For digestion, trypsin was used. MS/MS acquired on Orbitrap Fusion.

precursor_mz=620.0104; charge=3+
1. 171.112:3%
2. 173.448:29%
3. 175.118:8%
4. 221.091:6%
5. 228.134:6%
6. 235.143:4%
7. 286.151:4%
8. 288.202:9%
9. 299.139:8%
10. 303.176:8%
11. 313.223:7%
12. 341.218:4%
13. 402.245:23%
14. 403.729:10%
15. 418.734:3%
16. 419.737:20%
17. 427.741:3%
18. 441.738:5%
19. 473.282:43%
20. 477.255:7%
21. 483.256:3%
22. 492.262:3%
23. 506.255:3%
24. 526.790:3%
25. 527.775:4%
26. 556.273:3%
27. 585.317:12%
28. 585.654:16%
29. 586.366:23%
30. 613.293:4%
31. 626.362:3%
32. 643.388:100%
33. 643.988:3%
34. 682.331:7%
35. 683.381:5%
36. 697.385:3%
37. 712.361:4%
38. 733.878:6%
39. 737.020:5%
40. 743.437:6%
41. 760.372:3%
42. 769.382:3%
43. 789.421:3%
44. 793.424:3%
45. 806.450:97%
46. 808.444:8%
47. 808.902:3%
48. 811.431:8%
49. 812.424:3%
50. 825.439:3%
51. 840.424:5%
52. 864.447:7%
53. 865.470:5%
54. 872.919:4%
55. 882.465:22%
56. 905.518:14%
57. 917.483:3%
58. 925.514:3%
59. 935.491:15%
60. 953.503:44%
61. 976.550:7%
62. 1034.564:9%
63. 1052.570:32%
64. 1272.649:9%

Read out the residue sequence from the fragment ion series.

Given a precursor m/z of 620.0104 and a charge of 3+, the neutral mass equals 1857.009 Da.

y series, C-terminal residue first, counted from water plus a proton (19.018):
y1 175.118: +156.100 = R
y2 303.176: +128.058 = Q
y3 402.245: +99.069 = V
y4 473.282: +71.037 = A
y5 586.366: +113.084 = L/I
y6 643.388: +57.022 = G
y7 806.450: +163.062 = Y
y8 905.518: +99.068 = V
y9 976.550: +71.032 = A
Going from the last y ion to the whole peptide (MH+): 881.47 = residues left unassigned

b ions in order from the N-terminus, measured from a proton (1.007):
b2 171.112: +170.105 = possibly A + V, or G + L/I
b3 228.134: +57.022 = G
b4 341.218: +113.084 = L/I
b? 697.385: +356.167 = residues left unassigned
b? 811.431: +114.046 = a gap consistent with N, or G + G
b? 882.465: +71.034 = A
b? 953.503: +71.038 = A
b? 1052.570: +99.067 = V
b? 1272.649: +220.079 = possibly G + Y

These singly charged ions give only part of the sequence: [170.105 Da]GL[356.167 Da][114.046 Da]AAVYGLAVQR. Leu and Ile weigh the same, so both are written L.

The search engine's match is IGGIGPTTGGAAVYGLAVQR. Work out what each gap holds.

Gap 170.105 -> IG (170.106)
Gap 356.167 -> GPTT (356.170)
Gap 114.046 -> GG (114.043)
Calculated mass 1857.011 Da; observed 1857.009 Da.

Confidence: 99%
Ions assigned: b2 171.112, y1 175.118, internal-YG 221.091, b3 228.134, y2-17 286.151, y2 303.176, a4 313.223, b4 341.218, y3 402.245, y7^2+ 403.729, y4 473.282, y5 586.366, y6-17 626.362, y6 643.388, b8 697.385, y7-17 789.421, b10-18 793.424, y7 806.450, b10 811.431, b11 882.465, y8 905.518, a12 925.514, b12-18 935.491, b12 953.503, y9 976.550, b13-18 1034.564, b13 1052.570, b15 1272.649